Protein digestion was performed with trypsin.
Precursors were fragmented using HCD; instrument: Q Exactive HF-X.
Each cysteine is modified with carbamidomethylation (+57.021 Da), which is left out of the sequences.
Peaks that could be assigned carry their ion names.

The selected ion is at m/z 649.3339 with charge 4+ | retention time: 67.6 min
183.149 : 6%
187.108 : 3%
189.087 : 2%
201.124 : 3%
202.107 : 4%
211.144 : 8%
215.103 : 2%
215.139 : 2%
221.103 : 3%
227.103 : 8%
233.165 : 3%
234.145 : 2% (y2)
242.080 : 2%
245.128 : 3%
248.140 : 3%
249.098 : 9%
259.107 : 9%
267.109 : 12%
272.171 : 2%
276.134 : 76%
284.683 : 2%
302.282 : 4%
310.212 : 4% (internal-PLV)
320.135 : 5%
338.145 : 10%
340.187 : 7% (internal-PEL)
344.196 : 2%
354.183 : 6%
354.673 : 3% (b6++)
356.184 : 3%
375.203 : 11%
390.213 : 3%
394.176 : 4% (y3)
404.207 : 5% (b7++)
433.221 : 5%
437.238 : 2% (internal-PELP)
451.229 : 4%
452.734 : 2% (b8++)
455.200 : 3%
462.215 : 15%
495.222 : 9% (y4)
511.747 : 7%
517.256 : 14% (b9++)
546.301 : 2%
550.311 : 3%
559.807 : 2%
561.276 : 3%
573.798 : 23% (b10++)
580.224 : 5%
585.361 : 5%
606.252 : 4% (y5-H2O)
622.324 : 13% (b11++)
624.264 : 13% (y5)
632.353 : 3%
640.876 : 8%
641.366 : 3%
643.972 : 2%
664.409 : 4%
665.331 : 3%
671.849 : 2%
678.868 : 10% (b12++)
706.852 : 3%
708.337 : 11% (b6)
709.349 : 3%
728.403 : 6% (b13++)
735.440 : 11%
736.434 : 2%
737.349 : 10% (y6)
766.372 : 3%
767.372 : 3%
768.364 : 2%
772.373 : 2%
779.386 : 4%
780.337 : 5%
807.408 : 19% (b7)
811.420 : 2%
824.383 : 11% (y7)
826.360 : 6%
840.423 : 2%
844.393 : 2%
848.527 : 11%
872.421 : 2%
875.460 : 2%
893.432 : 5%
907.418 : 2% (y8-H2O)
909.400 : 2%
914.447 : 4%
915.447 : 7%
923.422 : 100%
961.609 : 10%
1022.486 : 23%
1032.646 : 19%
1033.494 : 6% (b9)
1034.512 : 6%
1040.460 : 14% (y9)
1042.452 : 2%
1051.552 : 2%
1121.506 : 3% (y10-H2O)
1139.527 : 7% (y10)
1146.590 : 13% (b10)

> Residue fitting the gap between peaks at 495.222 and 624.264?
Gap of 129.042 observed, consistent with residue mass 129.043 for glutamate (E).

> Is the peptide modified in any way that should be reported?
The answer is no.

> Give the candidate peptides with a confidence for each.
GHRVEEVPELPLVVDTSLETCSK
Estimated probability: 0.99
Close rivals: -
Likely interfering peptide: EHALLAFTLGVK (2+, m/z 649.88): 267.11 [b2], 338.15 [b3], 451.23 [b4], 735.44 [y7], 848.53 [y8], 961.61 [y9], 1032.65 [y10]